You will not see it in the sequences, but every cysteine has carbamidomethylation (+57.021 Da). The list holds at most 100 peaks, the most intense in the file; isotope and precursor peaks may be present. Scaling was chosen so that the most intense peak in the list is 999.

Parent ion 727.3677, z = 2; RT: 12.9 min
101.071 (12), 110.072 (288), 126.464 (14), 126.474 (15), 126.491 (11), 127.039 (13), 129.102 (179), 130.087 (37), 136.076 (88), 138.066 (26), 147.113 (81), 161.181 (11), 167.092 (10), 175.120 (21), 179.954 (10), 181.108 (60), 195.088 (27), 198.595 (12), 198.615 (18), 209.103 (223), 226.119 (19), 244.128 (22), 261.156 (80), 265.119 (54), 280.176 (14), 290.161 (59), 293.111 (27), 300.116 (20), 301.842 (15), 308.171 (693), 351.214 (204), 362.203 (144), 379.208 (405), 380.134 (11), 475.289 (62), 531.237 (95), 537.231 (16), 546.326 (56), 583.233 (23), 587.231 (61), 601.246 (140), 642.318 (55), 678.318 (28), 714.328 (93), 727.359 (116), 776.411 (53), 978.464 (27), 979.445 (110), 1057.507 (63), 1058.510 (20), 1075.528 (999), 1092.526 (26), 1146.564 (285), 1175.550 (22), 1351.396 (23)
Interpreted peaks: 147.11 (y1 +K), 261.16 (y2 +N), 362.20 (y3 +T), 475.29 (y4 +I), 546.33 (y5 +A), 776.41 (y7 +TE), 978.46 (y9 +SD), 1075.53 (y10 +P), 1146.56 (y11 +A), 642.32 (y12^2 +H), 308.17 (b3 +LGH), 379.21 (b4 +A), 678.32 (b7 +PSD), 979.45 (b10 +TEA), 1092.53 (b11 +I), 129.10 (y1-H2O), 130.09 (y1-NH3), 244.13 (y2-NH3), 1057.51 (y10-H2O), 290.16 (b3-H2O), 1175.55 (b12-H2O), 280.18 (a3), 351.21 (a4), 167.09 (GH-CO internal), 181.11 (HA-CO internal), 195.09 (GH internal), 209.10 (HA internal), 601.25 (PSDTEA internal), 110.07 (imm H), 1058.51 (y10-H2O isotope)
Putative peptide: LGHAPSDTEAITNK
Match confidence: almost certain, 99%
Modifications: none | Calculated monoisotopic mass: 1452.7209 Da | Matched intensity: 84% | Bond coverage: 10 of 13 | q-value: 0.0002 | From protein: asparagine--tRNA ligase (SMACR_02218, A0A8S8ZUV0) | Measured neutral mass: 1452.721 Da

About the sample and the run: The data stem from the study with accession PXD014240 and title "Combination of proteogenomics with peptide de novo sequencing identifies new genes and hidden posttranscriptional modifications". The sample is from Sordaria macrospora. The sample: strain: R19027 (wild type); genotype: wild type; genome: PRJNA391581; material: mycelium; time: 7 days; medium: BMM liquid medium; method: trypsin digestion, pH 8. Enzyme used for proteolysis: trypsin.